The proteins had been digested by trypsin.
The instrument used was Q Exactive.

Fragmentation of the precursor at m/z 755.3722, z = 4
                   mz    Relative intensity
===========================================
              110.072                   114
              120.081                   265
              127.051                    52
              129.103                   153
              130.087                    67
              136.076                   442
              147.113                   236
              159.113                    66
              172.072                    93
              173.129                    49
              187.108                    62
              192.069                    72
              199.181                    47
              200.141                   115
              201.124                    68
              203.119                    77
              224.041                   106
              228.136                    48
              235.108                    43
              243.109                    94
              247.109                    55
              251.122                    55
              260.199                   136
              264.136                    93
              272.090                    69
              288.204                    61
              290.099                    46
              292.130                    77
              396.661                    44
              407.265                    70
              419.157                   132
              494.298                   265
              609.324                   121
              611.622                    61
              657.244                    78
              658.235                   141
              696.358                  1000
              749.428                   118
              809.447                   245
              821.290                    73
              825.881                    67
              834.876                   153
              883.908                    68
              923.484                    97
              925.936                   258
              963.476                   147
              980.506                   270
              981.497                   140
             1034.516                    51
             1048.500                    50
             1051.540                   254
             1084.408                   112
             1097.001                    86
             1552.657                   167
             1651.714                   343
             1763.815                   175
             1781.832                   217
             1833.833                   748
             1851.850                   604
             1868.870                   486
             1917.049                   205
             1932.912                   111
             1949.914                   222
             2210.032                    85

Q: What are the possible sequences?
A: QYMHDYYTPDRVVISVAGNISDSFIK
Reliability: 99%

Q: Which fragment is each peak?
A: 696.358 y6, 1851.850 b15-17, 1868.870 b15, 136.076 Y immonium, 1651.714 b13-17, 980.506 y9, 120.081 F immonium, 494.298 y4, 925.936 b15-18^2+, 1051.540 y10, 809.447 y7, 147.113 y1, 1949.914 b16-18, 1781.832 b14, 1917.049 y18, 1763.815 b14-18, 1552.657 b12-17, 834.876 b13^2+, 129.103 y1-18, 963.476 y9-17, 658.235 b5-17, 260.199 y2, 609.324 y5, 200.141 NI-28 internal, 110.072 H immonium, 923.484 y8, 243.109 AGN internal, 172.072 GN internal, 264.136 a2, 1097.001 b19-17^2+, 2210.032 b19, 657.244 b5-18, 292.130 b2, 821.290 b6-17, 407.265 y3, 272.090 SDS-18 internal, 201.124 IS internal, 130.087 y1-17, 825.881 b13-18^2+, 159.113 SV-28 internal, 187.108 SV internal, 1034.516 y10-17, 1048.500 b18^2+, 173.129 IS-28 internal, 228.136 NI internal, 290.099 SDS internal, 235.108 SF internal

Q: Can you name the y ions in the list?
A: y1, y2, y3, y4, y5, y6, y7, y8, y9, y10 and y18.

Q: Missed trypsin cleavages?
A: Missed sites: 1, after R11.

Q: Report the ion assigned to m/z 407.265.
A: It is y3 at m/z 407.265: the last 3 residues (FIK), charge 1+.

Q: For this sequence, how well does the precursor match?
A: Referenced to the computed m/z of 755.3721, the error is +0.1 ppm.